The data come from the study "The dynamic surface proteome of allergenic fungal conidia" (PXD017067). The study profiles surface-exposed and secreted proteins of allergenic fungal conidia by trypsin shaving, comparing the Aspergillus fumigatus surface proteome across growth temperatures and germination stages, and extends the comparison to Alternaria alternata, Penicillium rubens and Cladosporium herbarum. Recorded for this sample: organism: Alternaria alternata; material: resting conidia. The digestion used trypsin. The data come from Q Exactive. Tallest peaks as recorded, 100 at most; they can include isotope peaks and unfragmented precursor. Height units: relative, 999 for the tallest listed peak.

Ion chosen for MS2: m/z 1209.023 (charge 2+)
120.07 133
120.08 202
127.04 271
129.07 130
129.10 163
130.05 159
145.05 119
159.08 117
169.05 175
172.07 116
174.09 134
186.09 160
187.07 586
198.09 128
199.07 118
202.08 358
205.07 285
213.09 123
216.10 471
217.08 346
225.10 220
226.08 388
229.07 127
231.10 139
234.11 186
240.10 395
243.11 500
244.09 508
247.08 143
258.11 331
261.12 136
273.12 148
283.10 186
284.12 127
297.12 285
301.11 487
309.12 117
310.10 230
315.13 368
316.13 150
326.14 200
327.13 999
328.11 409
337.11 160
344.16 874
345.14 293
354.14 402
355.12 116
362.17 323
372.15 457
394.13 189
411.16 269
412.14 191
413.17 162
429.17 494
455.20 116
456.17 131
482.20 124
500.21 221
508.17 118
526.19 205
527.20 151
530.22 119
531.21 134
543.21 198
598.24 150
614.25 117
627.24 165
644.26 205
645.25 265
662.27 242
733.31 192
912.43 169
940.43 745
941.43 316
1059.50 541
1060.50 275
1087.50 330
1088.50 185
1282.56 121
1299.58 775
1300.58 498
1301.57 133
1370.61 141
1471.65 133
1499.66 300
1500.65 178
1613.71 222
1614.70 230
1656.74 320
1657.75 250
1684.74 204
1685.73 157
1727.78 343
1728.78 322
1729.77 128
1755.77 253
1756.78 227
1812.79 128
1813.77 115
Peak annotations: y1+ +T at 120.07, y2+ +N at 234.11, y3+ +Q at 362.17, y7+ at 662.27, y8+ +A at 733.31, b2+ +NS at 202.08, b4+ +GG at 316.13, b9+ at 940.43, b10+ +F at 1087.50, b12+ +PD at 1299.58, b13+ +A at 1370.61, b14+ +E at 1499.66, b15+ +N at 1613.71, b16+ +A at 1684.74, b17+ +A at 1755.77, b18+ +G at 1812.79, y2-H2O+ at 216.10, y2-NH3+ at 217.08, y3-H2O+ at 344.16, y3-NH3+ at 345.14, y5-H2O+ at 530.22, y5-NH3+ at 531.21, y7-H2O+ at 644.26, y7-NH3+ at 645.25, b12-NH3+ at 1282.56, a2+ at 174.09, a9+ at 912.43, a10+ at 1059.50, a14+ at 1471.65, a16+ at 1656.74, a17+ at 1727.78, internal GGG at 172.07, internal AGG at 186.09, internal GGE-H2O at 226.08, internal AGGG at 243.11, internal GGE at 244.09, internal PDA at 284.12, internal AEN-H2O at 297.12, internal GGGE at 301.11, internal AEN at 315.13, internal EQN-H2O at 354.14, internal EQN at 372.15, internal PDAE at 413.17, internal GEQN at 429.17, imm F at 120.08, b9+ iso1 at 941.43, a10+ iso1 at 1060.50, b10+ iso1 at 1088.50, b12+ iso1 at 1300.58, b12+ iso2 at 1301.57, a16+ iso1 at 1657.75, b16+ iso1 at 1685.73, a17+ iso1 at 1728.78, b17+ iso1 at 1756.78
Candidate: NSGGSSFFRFPDAENAAGGGEQNT [0.99]
PTMs: none; Molecular formula: C101H145N31O39; Matched intensity: 63%; Bonds covered: 14 of 23; Neutral mass: 2416.031 Da; Peptide ends: one end was not made by the enzyme